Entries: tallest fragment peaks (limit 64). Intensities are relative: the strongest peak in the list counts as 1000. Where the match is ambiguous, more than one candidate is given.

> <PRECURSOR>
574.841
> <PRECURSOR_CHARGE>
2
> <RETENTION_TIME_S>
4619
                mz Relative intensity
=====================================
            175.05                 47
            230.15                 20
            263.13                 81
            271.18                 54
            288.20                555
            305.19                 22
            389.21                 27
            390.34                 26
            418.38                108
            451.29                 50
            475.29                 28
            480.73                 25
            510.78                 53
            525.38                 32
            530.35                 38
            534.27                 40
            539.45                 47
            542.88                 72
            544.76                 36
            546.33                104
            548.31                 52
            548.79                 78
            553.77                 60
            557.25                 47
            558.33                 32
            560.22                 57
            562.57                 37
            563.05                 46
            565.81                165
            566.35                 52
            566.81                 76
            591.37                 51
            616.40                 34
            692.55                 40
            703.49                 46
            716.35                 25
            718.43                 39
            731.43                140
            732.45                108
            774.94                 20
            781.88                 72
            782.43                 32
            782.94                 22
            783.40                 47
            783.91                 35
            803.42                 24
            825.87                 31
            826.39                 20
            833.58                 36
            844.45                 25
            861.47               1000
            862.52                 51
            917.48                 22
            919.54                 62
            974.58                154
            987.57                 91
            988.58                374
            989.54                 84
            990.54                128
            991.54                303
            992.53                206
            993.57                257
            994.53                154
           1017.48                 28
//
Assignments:
mz,ion
175.05,y1 +R
288.20,y2 +L
731.43,y6
418.38,b1 +(tmtpro)-L
475.29,b2 +G
546.33,b3 +A
732.45,b4 +W
861.47,b5 +E
974.58,b6 +L
271.18,y2-NH3
565.81,parent-H2O^2
862.52,b5 isotope
Proposed peptide: (tmtpro)-LGAWELR (high, 99%)
Modifications: a TMTpro tag on the N-terminus
Share of listed intensity explained: 42%
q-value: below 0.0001
Observed mass: 1147.667 Da

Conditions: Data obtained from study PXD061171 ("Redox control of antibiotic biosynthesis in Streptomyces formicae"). The specimen is from Streptomyces formicae. Experimental condition: material: whole-cell biomass; medium: SFM agar; time: 5 days growth. Digestion was done with trypsin. Run on Orbitrap Eclipse, fragmented with CID. Low-resolution MS/MS; allow 0.5 m/z on fragment masses.